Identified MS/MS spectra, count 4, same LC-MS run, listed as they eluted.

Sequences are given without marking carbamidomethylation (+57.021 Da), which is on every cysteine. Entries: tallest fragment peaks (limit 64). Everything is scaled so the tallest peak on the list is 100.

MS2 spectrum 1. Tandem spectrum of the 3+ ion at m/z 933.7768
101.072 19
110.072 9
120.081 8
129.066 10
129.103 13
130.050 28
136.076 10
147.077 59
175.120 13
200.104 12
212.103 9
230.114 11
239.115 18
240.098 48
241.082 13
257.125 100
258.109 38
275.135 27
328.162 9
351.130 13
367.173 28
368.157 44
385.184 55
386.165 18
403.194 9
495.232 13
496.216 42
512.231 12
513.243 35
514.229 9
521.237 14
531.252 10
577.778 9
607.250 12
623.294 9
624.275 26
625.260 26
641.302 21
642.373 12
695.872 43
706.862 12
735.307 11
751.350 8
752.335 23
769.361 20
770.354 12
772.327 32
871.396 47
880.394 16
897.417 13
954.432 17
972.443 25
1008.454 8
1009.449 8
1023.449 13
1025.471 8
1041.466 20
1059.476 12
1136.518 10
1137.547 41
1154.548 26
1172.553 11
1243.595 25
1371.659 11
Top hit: TQHEEFVTSLAQQQQQQQQQQQQ as its M+1 isotope, strong, 90%
Modified residues: none; Bonds covered: 15 of 22; Source protein: Calcium homeostasis endoplasmic reticulum protein (CHERP, Q8IWX8); Position in protein: 319-341; Species: Homo sapiens
Fragment matches:
101.072 19 imm(Q)
110.072 9 imm(H)
120.081 8 imm(F)
129.066 10 y1-H2O
129.103 13 unknown
130.050 28 y1-NH3
136.076 10 unknown
147.077 59 y1
175.120 13 unknown
200.104 12 AQ internal
212.103 9 b2-H2O
230.114 11 b2
239.115 18 unknown
240.098 48 b4-NH3²⁺
241.082 13 unknown
257.125 100 y2-H2O
258.109 38 y2-NH3
275.135 27 y2
328.162 9 AQQ internal
351.130 13 unknown
367.173 28 b3
368.157 44 unknown
385.184 55 y3-H2O
386.165 18 y3-NH3
403.194 9 y3
495.232 13 unknown
496.216 42 b4
512.231 12 unknown
513.243 35 y4-H2O
514.229 9 y4-NH3
521.237 14 b9-H2O²⁺
531.252 10 y4
577.778 9 b10-H2O²⁺
607.250 12 b5-H2O
623.294 9 unknown
624.275 26 unknown
625.260 26 b5
641.302 21 unknown
642.373 12 unknown
695.872 43 unknown
706.862 12 unknown
735.307 11 unknown
751.350 8 unknown
752.335 23 unknown
769.361 20 unknown
770.354 12 unknown
772.327 32 b6
871.396 47 b7
880.394 16 unknown
897.417 13 unknown
954.432 17 b8-H2O
972.443 25 b8
1008.454 8 unknown
1009.449 8 unknown
1023.449 13 unknown
1025.471 8 unknown
1041.466 20 b9-H2O
1059.476 12 b9
1136.518 10 unknown
1137.547 41 unknown
1154.548 26 b10-H2O
1172.553 11 b10
1243.595 25 b11
1371.659 11 b12

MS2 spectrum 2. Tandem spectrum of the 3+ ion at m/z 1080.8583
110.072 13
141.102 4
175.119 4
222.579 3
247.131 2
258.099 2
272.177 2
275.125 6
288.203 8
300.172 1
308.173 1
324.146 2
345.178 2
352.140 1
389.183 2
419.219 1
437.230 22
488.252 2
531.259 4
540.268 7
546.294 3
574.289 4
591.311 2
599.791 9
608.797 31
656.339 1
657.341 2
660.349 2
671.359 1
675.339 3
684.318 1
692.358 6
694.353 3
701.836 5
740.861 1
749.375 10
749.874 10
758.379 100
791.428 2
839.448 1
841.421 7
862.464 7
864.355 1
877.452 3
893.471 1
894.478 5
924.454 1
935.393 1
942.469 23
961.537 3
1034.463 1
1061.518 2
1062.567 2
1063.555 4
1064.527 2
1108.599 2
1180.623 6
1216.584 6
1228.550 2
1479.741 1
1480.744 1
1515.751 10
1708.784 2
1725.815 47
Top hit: [+43.0058]-IEHGIITNWDDMEKIWHHTFYNELR, strong, 90%
Modified residues: carbamylation on the N-terminus; Bonds covered: 9 of 24
Fragment matches:
110.072 13 imm(H)
141.102 4 unknown
175.119 4 y1
222.579 3 unknown
247.131 2 HH-CO internal
258.099 2 unknown
272.177 2 IW-CO internal
275.125 6 HH internal
288.203 8 y2
300.172 1 IW internal
308.173 1 HGI internal
324.146 2 WH internal
345.178 2 unknown
352.140 1 unknown
389.183 2 MEK internal
419.219 1 unknown
437.230 22 IWH internal
488.252 2 unknown
531.259 4 y8-H2O²⁺
540.268 7 y8²⁺
546.294 3 unknown
574.289 4 IWHH internal
591.311 2 unknown
599.791 9 y9-H2O²⁺
608.797 31 y9²⁺
656.339 1 unknown
657.341 2 unknown
660.349 2 unknown
671.359 1 unknown
675.339 3 unknown
684.318 1 unknown
692.358 6 unknown
694.353 3 y5
701.836 5 y10²⁺
740.861 1 unknown
749.375 10 y11-H2O²⁺
749.874 10 y11-H2O²⁺ isotope
758.379 100 y11²⁺
791.428 2 unknown
839.448 1 unknown
841.421 7 y6
862.464 7 unknown
864.355 1 unknown
877.452 3 unknown
893.471 1 unknown
894.478 5 unknown
924.454 1 y7-H2O
935.393 1 unknown
942.469 23 y7
961.537 3 unknown
1034.463 1 unknown
1061.518 2 y8-H2O
1062.567 2 unknown
1063.555 4 unknown
1064.527 2 unknown
1108.599 2 unknown
1180.623 6 unknown
1216.584 6 y9
1228.550 2 unknown
1479.741 1 unknown
1480.744 1 unknown
1515.751 10 y11
1708.784 2 unknown
1725.815 47 unknown

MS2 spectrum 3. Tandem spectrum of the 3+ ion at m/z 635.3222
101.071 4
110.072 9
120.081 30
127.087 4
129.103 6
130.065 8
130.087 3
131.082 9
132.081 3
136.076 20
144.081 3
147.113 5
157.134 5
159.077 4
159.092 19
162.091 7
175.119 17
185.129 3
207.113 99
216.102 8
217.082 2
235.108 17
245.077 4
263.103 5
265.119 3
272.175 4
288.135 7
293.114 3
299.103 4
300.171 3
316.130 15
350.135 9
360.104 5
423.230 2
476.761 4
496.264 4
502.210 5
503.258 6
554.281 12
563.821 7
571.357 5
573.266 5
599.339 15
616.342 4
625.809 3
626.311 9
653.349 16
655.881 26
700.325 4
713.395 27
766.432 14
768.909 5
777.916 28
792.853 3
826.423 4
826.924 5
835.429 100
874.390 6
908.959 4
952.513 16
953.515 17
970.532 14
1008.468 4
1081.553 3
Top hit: SFDEDLARPSGLLAQER, very strong, 99%
Modified residues: none; Bonds covered: 11 of 16; Source protein: Thyroid hormone receptor-associated protein 3 (THRAP3, Q9Y2W1); Position in protein: 575-591; Species: Homo sapiens
Fragment matches:
101.071 4 imm(Q)
110.072 9 unknown
120.081 30 imm(F)
127.087 4 unknown
129.103 6 unknown
130.065 8 unknown
130.087 3 unknown
131.082 9 unknown
132.081 3 unknown
136.076 20 unknown
144.081 3 unknown
147.113 5 unknown
157.134 5 LA-CO internal
159.077 4 unknown
159.092 19 unknown
162.091 7 unknown
175.119 17 y1
185.129 3 LA internal
207.113 99 a2
216.102 8 unknown
217.082 2 DE-CO internal
235.108 17 b2
245.077 4 DE internal
263.103 5 FD internal
265.119 3 unknown
272.175 4 unknown
288.135 7 unknown
293.114 3 unknown
299.103 4 unknown
300.171 3 unknown
316.130 15 unknown
350.135 9 b3
360.104 5 DED internal
423.230 2 unknown
476.761 4 y9-H2O²⁺
496.264 4 unknown
502.210 5 unknown
503.258 6 y4
554.281 12 unknown
563.821 7 y10²⁺
571.357 5 unknown
573.266 5 unknown
599.339 15 y11²⁺
616.342 4 y5
625.809 3 unknown
626.311 9 unknown
653.349 16 unknown
655.881 26 y12²⁺
700.325 4 unknown
713.395 27 y13²⁺
766.432 14 unknown
768.909 5 y14-H2O²⁺
777.916 28 y14²⁺
792.853 3 unknown
826.423 4 y15-H2O²⁺
826.924 5 y15-NH3²⁺
835.429 100 y15²⁺
874.390 6 unknown
908.959 4 y16²⁺
952.513 16 y9-H2O
953.515 17 y9-NH3
970.532 14 y9
1008.468 4 unknown
1081.553 3 unknown
Apparently also in the isolation window: WEWLVNQHR [z=2] - b2 316.130, b3 502.210, y4 554.281, y5 653.349, y6 766.432, y8 1081.553

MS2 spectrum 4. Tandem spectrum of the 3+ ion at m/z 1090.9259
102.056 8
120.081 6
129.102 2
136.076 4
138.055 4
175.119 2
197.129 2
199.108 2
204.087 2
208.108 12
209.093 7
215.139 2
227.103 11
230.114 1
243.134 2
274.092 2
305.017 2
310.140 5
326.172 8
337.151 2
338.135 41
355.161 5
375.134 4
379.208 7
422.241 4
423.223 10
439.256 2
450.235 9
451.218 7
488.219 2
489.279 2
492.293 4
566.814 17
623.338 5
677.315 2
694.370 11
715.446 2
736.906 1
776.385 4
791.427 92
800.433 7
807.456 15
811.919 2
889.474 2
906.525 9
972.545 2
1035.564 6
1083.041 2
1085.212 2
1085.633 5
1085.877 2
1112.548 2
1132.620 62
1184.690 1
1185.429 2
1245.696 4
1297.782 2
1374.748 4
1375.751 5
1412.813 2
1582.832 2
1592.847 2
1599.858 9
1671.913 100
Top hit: LDSLRKGGPPPPNWRQPELPEVIAMLGFR, strong, 90%
Modified residues: none; Bonds covered: 12 of 28; Source protein: Catenin delta-1 (CTNND1, O60716); Position in protein: 350-378; Species: Homo sapiens
Fragment matches:
102.056 8 imm(E)
120.081 6 imm(F)
129.102 2 unknown
136.076 4 unknown
138.055 4 unknown
175.119 2 y1
197.129 2 unknown
199.108 2 PE-CO internal
204.087 2 unknown
208.108 12 unknown
209.093 7 PE-H2O internal
215.139 2 EL-CO internal
227.103 11 PE internal
230.114 1 unknown
243.134 2 EL internal
274.092 2 unknown
305.017 2 unknown
310.140 5 unknown
326.172 8 PEV internal
337.151 2 QPE-H2O internal
338.135 41 unknown
355.161 5 QPE internal
375.134 4 unknown
379.208 7 y3
422.241 4 unknown
423.223 10 unknown
439.256 2 LPEV internal
450.235 9 unknown
451.218 7 unknown
488.219 2 unknown
489.279 2 unknown
492.293 4 y4
566.814 17 y10²⁺
623.338 5 y5
677.315 2 unknown
694.370 11 y6
715.446 2 unknown
736.906 1 unknown
776.385 4 unknown
791.427 92 y14-H2O²⁺
800.433 7 y14²⁺
807.456 15 y7
811.919 2 unknown
889.474 2 unknown
906.525 9 y8
972.545 2 unknown
1035.564 6 y9
1083.041 2 unknown
1085.212 2 unknown
1085.633 5 unknown
1085.877 2 unknown
1112.548 2 unknown
1132.620 62 y10
1184.690 1 unknown
1185.429 2 unknown
1245.696 4 y11
1297.782 2 unknown
1374.748 4 y12
1375.751 5 y12 isotope
1412.813 2 unknown
1582.832 2 y14-NH3
1592.847 2 unknown
1599.858 9 y14
1671.913 100 b15

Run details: The sample analysed here came from Homo sapiens. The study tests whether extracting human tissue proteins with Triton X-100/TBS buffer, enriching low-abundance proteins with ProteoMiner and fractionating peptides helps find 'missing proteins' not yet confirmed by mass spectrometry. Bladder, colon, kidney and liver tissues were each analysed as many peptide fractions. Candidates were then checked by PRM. The sample: material: bladder tissue; method: LC-MS/MS, Q Exactive HF. Note that fragmentation was by HCD.